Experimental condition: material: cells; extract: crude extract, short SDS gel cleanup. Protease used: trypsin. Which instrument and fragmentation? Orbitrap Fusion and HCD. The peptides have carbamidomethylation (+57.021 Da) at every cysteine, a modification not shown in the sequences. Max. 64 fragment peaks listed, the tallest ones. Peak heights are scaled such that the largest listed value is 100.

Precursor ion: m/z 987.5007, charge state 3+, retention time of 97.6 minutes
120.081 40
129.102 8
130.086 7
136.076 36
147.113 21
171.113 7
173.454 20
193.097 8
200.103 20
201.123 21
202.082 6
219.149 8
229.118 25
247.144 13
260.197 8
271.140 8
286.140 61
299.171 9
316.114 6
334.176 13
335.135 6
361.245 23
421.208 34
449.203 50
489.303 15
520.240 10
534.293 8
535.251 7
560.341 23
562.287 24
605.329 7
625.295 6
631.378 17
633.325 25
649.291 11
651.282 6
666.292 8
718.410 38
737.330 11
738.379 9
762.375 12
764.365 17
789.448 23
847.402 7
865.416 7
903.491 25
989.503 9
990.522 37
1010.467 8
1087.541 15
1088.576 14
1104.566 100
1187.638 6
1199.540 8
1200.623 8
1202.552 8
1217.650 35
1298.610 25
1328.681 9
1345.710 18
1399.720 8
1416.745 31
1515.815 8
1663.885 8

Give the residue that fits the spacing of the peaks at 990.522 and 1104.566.
Measured gap 114.044 versus residue mass 114.043: a match to asparagine (N).

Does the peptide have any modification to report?
Negative.

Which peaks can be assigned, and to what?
{"y1 +K": 147.113, "y2 +I": 260.197, "y3 +T": 361.245, "y4 +Q": 489.303, "y5 +A": 560.341, "y6 +A": 631.378, "y7 +S": 718.410, "y8 +A": 789.448, "y9 +N": 903.491, "y10 +S": 990.522, "y11 +N": 1104.566, "y12 +I": 1217.650, "y13 +Q": 1345.710, "y14 +A": 1416.745, "y15 +V": 1515.815, "b2 +DL": 229.118, "b3 +G": 286.140, "b4 +Y": 449.203, "b5 +I": 562.287, "b6 +A": 633.325, "b7 +M": 764.365, "b8 +T": 865.416, "b11 +YGN": 1199.540, "b12 +V": 1298.610, "y1-H2O": 129.102, "y1-NH3": 130.086, "y11-NH3": 1087.541, "y12-NH3": 1200.623, "y13-NH3": 1328.681, "y14-NH3": 1399.720, "b8-H2O": 847.402, "b9-H2O": 1010.467, "a2": 201.123, "a4": 421.208, "a5": 534.293, "a6": 605.329, "internal LG": 171.113, "internal AQ": 200.103, "internal NS": 202.082, "internal VF-CO": 219.149, "internal VF": 247.144, "internal GNV": 271.140, "internal VAQ": 299.171, "internal LGY": 334.176, "internal YGN": 335.135, "imm. F": 120.081, "imm. Y": 136.076}

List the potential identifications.
DLGYIAMTYGNVFVAQINSNASAAQTIK (confidence 99%)

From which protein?
Pyruvate-ferredoxin/flavodoxin oxidoreductase (por, A0AA86AQI5, Sulfurospirillum multivorans), residues 1032 to 1059.

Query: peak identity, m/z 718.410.
It is y7 at m/z 718.410: the last 7 residues (SAAQTIK), charge 1+.

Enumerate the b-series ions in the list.
b2, b3, b4, b5, b6, b7, b8, b11 and b12.